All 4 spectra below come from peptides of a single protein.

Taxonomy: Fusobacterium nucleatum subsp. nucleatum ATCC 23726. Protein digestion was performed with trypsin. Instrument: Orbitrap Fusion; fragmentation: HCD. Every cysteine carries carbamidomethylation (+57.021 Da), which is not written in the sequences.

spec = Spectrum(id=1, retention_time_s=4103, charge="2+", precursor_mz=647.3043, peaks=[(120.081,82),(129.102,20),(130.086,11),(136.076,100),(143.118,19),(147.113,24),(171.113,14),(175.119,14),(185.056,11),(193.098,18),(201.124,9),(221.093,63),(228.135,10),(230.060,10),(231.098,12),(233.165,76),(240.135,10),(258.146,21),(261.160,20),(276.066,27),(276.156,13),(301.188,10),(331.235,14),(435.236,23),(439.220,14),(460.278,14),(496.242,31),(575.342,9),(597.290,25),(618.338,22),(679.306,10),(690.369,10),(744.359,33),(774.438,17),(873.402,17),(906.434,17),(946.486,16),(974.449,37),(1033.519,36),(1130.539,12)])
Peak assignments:
147.113 → y1 +K
276.156 → y2 +E
439.220 → y3 +Y
496.242 → y4 +G
597.290 → y5 +T
744.359 → y6 +F
873.402 → y7 +E
974.449 → y8 +T
1130.539 → y10 +GV
221.093 → b2 +YG
129.102 → y1-18
130.086 → y1-17
258.146 → y2-18
679.306 → b6-18
193.098 → a2
201.124 → internal VT
231.098 → internal TE
120.081 → immonium F
136.076 → immonium Y
Leading candidate: YGVTEFTGYEK
Certainty: 0.99

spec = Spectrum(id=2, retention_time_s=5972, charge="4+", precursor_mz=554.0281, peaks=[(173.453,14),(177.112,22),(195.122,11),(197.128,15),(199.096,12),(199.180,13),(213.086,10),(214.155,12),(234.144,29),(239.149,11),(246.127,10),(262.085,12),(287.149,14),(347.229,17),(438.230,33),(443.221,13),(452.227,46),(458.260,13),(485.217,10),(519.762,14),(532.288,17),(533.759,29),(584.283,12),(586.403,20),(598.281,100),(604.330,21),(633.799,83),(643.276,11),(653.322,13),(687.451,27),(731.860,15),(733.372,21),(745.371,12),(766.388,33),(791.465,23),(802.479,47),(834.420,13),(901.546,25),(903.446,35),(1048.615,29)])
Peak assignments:
234.144 → y2 +SK
347.229 → y3 +L
604.330 → y5 +EQ
733.372 → y6 +E
834.420 → y7 +T
532.288 → b4
766.388 → b6 +FS
903.446 → b7 +H
452.227 → b7^2+
533.759 → b8^2+ +Y
598.281 → b9^2+ +E
633.799 → b10^2+ +A
458.260 → y4-17
443.221 → b7-18^2+
731.860 → b12-18^2+
Leading candidate: LRFDFSHYEALTEEQLSK
Certainty: 0.99

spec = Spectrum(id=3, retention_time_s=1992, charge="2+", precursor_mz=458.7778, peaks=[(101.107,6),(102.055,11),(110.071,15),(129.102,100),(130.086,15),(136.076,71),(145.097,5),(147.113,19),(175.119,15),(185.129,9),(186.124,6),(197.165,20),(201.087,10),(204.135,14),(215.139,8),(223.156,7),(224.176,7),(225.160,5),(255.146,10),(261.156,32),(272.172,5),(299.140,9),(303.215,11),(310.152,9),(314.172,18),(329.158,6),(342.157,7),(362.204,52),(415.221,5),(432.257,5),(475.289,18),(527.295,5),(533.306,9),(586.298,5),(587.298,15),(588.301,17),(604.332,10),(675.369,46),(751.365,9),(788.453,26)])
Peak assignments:
147.113 → y1 +K
204.135 → y2 +G
261.156 → y3 +G
362.204 → y4 +T
475.289 → y5 +I
604.332 → y6 +E
675.369 → y7 +A
788.453 → y8 +L
129.102 → y1-18
130.086 → y1-17
186.124 → y2-18
224.176 → b2-18
225.160 → b2-17
101.107 → a1
314.172 → internal LAE
415.221 → internal AEIT
102.055 → immonium E
Leading candidate: KLAEITGGK
Certainty: 0.99

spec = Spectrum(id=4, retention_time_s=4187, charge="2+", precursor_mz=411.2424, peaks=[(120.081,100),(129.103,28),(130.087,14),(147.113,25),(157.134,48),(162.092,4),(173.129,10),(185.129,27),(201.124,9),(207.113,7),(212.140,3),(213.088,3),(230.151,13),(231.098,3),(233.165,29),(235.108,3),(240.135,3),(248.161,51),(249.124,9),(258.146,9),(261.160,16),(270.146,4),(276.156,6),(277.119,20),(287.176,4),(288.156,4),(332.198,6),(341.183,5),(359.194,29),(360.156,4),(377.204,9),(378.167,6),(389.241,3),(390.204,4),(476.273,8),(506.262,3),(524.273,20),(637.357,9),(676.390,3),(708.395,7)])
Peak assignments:
147.113 → y1 +K
248.161 → y2 +T
377.204 → y3 +E
524.273 → y4 +F
637.357 → y5 +L
708.395 → y6 +A
185.129 → b2 +LA
129.103 → y1-18
130.087 → y1-17
230.151 → y2-18
359.194 → y3-18
506.262 → y4-18
157.134 → a2
213.088 → internal ET-18
231.098 → internal ET
233.165 → internal LF-28
249.124 → internal FE-28
261.160 → internal LF
277.119 → internal FE
332.198 → internal ALF
360.156 → internal FET-18
378.167 → internal FET
390.204 → internal LFE
120.081 → immonium F
Leading candidate: LALFETK
Certainty: 0.99

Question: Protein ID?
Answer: Alanine--tRNA ligase (alaS, Q8RFJ8).

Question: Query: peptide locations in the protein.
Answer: YGVTEFTGYEK (453-463), LRFDFSHYEALTEEQLSK (586-603), LALFETK (745-751), KLAEITGGK (825-833).

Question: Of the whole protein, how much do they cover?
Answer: Coverage by residue: 45 of 867 (5%).